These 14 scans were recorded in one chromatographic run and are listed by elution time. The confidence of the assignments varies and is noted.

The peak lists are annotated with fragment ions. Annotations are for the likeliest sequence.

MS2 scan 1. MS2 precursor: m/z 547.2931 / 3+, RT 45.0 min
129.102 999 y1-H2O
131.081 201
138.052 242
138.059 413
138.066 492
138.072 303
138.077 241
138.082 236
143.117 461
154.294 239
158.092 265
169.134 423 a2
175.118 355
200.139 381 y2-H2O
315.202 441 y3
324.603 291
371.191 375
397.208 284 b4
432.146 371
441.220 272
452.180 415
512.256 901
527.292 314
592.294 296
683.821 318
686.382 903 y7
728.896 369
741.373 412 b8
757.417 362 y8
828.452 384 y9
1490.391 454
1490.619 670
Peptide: PVAETTAAAAAGDAKPAK
Probability: 90%
PTMs: none
Protein's organism: Triticum aestivum
Cleavage: one end was not made by the enzyme

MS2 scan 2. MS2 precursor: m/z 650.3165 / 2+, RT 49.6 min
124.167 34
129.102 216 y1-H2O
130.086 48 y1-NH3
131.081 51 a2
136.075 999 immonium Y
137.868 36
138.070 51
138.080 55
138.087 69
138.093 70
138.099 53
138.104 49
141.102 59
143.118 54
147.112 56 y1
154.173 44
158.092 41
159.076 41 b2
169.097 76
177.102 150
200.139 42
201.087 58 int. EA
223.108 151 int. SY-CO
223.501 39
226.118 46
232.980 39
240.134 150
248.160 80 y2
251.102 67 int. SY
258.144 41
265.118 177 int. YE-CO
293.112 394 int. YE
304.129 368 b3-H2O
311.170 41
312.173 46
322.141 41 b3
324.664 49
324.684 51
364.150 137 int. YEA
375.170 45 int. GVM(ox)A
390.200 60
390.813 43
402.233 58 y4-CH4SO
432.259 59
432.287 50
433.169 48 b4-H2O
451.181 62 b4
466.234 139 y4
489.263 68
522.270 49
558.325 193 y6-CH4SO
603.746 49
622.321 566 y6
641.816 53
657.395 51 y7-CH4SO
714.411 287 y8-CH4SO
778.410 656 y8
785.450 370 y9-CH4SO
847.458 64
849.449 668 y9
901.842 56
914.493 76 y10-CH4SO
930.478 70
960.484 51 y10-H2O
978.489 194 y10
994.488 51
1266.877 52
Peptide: ASYEAGVGVM(ox)ATK
Probability: 99%
PTMs: oxidation on M10
Cleavage: one end was not made by the enzyme

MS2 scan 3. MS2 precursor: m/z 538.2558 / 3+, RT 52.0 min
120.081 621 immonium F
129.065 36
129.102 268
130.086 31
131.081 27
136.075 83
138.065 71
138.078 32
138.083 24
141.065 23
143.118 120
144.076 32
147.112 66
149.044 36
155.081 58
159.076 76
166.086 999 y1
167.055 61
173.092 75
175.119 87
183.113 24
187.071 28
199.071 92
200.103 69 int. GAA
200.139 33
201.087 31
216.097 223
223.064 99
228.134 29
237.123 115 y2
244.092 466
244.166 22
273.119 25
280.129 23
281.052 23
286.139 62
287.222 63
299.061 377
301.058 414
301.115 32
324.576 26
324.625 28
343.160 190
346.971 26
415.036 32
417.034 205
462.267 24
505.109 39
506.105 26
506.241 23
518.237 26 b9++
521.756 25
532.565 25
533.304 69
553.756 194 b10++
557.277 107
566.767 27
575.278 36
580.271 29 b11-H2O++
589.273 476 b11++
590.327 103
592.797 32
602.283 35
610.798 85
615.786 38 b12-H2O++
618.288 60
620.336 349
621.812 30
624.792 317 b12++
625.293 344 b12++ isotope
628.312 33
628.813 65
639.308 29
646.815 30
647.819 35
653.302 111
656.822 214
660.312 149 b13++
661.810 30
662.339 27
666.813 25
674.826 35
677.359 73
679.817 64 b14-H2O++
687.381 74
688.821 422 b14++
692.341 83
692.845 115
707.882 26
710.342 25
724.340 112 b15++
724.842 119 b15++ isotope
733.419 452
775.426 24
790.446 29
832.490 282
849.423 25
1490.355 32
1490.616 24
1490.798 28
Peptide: HKEHLGEM(ox)GAAAAGAF
Probability: 85%
Also possible: another sequence or form (prob. 15%)
PTMs: oxidation on M8
Cleavage: one end was not made by the enzyme

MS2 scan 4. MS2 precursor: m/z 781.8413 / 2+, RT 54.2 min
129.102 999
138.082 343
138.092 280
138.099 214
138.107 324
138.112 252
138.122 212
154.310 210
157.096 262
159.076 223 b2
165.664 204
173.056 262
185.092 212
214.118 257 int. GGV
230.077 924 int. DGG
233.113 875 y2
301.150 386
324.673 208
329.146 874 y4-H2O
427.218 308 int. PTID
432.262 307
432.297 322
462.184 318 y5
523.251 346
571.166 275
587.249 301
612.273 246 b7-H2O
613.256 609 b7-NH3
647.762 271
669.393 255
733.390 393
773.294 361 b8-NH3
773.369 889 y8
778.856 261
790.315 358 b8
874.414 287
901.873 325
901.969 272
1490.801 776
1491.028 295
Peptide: GTGTANQC(cam)PTIDGGVD
Probability: 85%
Also possible: another sequence or form (prob. 15%)
PTMs: carbamidomethylation on C8
Cleavage: one end was not made by the enzyme

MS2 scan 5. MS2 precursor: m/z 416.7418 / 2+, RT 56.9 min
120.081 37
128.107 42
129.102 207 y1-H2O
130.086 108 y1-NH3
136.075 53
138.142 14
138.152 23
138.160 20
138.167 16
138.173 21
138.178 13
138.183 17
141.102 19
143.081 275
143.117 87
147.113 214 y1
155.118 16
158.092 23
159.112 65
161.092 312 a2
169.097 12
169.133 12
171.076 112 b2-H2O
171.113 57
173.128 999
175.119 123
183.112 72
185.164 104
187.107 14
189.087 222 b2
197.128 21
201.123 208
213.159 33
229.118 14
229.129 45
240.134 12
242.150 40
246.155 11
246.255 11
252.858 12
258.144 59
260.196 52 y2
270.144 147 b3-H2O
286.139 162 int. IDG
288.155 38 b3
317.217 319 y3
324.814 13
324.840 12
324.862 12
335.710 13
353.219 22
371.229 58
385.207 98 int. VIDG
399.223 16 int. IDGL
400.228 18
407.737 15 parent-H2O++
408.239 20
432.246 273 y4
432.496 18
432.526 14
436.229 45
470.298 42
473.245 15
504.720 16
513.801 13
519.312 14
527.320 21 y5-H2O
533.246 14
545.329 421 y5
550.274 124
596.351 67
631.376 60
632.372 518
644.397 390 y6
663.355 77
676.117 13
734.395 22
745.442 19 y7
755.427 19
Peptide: STVIDGLK
Probability: 99%
PTMs: none
Cleavage: one end was not made by the enzyme

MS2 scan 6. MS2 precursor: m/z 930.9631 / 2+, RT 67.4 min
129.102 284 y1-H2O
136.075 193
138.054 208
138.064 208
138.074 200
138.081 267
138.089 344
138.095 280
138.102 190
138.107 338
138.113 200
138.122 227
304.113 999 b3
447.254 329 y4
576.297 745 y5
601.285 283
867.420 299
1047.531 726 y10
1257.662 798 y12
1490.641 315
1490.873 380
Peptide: TSDVNSPISGEVVEVNSK
Probability: 90%
PTMs: none
Cleavage: one end was not made by the enzyme

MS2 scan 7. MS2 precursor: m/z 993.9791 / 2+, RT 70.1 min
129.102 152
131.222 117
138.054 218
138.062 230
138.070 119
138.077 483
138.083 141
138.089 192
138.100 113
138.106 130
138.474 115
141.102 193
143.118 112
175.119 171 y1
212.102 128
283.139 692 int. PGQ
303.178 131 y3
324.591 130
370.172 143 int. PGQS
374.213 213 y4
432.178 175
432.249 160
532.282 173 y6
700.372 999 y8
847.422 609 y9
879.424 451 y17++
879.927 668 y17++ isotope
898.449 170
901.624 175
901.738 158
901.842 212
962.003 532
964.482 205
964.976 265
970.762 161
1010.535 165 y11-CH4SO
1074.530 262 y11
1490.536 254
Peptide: LDPGQSWQLNM(ox)PAGTAGAR selected as M+1
Probability: 90%
PTMs: oxidation on M11

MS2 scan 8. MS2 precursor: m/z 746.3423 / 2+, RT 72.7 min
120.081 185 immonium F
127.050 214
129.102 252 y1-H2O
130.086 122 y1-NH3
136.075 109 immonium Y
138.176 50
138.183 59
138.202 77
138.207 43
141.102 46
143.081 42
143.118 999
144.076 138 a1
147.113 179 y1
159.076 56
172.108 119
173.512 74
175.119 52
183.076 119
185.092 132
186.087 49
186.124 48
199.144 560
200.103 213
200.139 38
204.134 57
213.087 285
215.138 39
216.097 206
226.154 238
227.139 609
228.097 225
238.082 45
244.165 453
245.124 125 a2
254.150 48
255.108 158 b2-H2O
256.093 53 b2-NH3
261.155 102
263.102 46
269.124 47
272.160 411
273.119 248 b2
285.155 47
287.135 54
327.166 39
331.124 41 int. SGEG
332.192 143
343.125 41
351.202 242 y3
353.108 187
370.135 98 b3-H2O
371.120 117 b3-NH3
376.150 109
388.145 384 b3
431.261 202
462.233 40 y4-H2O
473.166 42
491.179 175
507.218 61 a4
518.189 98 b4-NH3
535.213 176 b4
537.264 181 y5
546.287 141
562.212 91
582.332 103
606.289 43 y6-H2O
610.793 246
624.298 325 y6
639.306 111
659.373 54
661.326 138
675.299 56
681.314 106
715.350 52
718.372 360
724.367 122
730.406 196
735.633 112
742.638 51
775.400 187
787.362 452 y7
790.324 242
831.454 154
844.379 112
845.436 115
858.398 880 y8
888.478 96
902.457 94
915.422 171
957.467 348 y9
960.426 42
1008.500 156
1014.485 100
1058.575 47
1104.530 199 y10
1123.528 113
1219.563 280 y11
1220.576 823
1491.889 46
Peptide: (cam)-NTDFVAYSGEGFK
Probability: 60%
Also possible: another sequence or form (prob. 40%)

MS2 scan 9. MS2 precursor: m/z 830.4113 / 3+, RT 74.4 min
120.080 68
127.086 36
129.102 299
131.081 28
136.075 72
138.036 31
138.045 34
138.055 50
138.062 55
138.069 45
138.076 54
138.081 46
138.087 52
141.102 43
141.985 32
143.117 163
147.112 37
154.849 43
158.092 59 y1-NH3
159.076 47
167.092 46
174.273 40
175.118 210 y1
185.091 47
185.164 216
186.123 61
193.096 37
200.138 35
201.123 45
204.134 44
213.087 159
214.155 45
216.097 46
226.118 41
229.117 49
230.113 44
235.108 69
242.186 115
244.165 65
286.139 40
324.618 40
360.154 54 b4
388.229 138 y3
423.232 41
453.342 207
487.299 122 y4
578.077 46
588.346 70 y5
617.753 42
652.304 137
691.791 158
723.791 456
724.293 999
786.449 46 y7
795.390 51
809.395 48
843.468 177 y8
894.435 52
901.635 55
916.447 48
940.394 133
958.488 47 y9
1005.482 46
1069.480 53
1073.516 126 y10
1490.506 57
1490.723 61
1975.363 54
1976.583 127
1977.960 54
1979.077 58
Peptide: GSSQVEGVVTLTQEDDGPTTVNVR selected as M+1
Probability: 90%
PTMs: none
Protein's organism: Triticum aestivum

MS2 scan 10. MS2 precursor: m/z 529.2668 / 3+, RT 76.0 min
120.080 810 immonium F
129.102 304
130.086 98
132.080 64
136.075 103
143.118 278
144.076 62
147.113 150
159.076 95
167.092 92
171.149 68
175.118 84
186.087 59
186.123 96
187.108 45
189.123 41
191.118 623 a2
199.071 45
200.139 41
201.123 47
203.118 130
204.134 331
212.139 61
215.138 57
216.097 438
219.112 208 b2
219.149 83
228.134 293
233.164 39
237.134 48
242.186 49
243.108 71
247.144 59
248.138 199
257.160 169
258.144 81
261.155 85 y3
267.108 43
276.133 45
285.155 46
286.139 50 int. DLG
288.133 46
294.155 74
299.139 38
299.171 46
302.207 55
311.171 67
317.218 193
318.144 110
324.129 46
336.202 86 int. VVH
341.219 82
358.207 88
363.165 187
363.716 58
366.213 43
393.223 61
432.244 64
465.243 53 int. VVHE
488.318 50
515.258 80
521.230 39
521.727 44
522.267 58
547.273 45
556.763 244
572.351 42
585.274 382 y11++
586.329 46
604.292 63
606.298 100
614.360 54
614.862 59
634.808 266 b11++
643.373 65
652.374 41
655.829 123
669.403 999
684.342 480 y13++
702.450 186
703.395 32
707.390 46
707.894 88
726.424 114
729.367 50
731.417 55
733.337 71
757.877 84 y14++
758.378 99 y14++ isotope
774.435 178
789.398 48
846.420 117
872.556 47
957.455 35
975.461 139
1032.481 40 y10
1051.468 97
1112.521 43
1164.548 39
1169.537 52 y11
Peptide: AFVVHELEDDLGKGG
Probability: 60%
Also possible: another sequence or form (prob. 40%)

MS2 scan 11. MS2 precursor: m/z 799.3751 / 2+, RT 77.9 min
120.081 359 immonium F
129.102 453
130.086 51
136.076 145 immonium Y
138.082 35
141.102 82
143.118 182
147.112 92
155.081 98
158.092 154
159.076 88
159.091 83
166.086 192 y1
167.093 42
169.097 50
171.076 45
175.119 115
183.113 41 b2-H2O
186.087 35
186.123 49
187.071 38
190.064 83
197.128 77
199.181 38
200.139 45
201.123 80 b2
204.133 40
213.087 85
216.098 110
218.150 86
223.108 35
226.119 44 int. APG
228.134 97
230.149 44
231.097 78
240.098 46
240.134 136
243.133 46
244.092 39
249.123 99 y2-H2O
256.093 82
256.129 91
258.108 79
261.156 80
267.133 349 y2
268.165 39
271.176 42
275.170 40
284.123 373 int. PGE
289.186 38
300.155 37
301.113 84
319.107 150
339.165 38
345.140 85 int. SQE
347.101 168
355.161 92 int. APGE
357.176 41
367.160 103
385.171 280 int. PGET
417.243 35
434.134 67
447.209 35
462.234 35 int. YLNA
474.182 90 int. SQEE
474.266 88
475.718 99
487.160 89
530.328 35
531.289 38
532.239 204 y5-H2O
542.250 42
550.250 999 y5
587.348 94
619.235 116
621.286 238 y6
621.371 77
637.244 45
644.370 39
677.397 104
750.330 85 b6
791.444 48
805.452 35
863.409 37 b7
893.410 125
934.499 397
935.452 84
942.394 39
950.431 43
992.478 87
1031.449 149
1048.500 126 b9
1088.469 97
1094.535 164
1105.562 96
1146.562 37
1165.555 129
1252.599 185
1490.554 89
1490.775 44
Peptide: ISQEEYLNAPGETF
Probability: 99%
PTMs: none
Cleavage: one end was not made by the enzyme

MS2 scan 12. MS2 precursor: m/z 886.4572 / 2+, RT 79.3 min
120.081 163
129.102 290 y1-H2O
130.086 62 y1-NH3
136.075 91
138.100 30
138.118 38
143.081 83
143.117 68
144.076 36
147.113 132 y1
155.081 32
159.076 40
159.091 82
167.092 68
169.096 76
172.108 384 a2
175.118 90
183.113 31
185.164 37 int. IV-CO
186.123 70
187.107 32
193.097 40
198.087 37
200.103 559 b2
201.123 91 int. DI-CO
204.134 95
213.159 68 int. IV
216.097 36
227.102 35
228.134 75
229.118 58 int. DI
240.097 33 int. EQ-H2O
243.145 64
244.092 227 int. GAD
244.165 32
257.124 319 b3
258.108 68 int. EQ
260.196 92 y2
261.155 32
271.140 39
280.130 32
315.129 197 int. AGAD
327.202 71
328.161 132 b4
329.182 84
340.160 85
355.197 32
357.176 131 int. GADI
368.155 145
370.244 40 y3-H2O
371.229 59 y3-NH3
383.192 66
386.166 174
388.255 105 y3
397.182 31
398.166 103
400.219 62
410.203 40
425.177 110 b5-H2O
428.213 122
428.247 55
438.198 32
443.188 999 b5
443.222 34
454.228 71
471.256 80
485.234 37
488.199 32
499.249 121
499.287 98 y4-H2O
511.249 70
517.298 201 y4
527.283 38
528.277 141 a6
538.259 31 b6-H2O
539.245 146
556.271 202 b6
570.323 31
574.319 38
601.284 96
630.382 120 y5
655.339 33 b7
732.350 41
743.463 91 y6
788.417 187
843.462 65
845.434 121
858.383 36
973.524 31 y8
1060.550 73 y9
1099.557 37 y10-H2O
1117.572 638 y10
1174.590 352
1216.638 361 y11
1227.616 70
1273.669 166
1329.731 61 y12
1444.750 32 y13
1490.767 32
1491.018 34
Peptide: (cam)-AAGADIVGSDDLIEQIK
Probability: 60%
Also possible: another sequence or form (prob. 40%)

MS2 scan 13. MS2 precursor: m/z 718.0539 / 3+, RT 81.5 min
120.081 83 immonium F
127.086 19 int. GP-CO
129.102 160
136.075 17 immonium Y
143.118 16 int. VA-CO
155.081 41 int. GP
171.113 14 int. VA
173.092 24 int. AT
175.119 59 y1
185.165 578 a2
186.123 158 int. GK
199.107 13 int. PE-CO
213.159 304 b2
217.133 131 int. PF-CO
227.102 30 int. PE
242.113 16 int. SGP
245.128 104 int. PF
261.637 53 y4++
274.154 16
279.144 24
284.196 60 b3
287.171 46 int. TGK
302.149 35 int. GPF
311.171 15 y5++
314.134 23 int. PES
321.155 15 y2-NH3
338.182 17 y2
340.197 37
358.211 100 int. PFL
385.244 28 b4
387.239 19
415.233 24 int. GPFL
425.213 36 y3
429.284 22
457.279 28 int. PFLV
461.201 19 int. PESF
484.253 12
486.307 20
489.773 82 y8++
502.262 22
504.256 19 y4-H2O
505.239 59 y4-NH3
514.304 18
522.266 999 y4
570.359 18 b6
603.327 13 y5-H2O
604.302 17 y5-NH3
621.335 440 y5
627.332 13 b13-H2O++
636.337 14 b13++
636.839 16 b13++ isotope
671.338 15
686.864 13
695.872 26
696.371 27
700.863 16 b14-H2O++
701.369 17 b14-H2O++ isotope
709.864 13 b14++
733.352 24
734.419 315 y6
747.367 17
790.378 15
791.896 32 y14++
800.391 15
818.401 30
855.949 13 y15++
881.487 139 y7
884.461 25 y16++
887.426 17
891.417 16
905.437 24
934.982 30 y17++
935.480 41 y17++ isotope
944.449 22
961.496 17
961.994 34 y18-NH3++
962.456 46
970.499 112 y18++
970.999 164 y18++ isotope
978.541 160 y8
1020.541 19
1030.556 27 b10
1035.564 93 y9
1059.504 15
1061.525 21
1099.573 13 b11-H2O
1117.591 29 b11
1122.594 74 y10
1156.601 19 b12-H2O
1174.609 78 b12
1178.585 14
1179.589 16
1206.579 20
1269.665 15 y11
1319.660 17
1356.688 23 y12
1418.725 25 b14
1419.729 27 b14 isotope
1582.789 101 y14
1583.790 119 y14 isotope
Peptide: LVATGKPESFSGPFLVPSYR
Probability: 99%
PTMs: none
Cleavage: one end was not made by the enzyme

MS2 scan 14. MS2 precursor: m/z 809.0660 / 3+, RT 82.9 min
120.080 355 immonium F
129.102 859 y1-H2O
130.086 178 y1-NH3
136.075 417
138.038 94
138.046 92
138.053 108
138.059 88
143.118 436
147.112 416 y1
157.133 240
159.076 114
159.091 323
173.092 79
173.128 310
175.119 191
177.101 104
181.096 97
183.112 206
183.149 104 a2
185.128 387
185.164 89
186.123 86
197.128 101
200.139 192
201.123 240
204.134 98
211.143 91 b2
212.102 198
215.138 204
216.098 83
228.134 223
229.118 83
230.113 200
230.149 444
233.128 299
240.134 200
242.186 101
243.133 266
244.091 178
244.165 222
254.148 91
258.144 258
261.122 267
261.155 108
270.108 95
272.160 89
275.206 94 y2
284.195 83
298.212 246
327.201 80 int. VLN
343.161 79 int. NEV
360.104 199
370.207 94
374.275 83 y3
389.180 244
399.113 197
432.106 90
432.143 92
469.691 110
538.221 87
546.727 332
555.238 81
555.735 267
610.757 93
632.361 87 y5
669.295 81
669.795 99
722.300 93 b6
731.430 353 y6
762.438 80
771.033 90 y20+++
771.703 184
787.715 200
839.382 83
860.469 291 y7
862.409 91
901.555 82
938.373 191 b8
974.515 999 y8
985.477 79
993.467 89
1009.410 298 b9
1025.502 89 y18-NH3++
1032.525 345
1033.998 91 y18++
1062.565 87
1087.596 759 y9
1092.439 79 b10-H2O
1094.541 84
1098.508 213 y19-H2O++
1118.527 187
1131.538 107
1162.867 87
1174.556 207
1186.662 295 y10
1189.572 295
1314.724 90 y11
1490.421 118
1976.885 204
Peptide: LPM(ox)FGC(cam)TDATQVLNEVEEVKK selected as M+1
Probability: 50%
Also possible: LPM(ox)FGC(cam)TDATQVINEVEEVKK selected as M+1 (prob. 50%)
Leucine and isoleucine cannot be told apart here.

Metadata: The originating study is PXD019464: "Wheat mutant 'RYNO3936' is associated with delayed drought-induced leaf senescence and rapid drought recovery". The sample was obtained from Triticum aestivum. Protein digestion was performed with trypsin. Mass spectrometer: Orbitrap Fusion.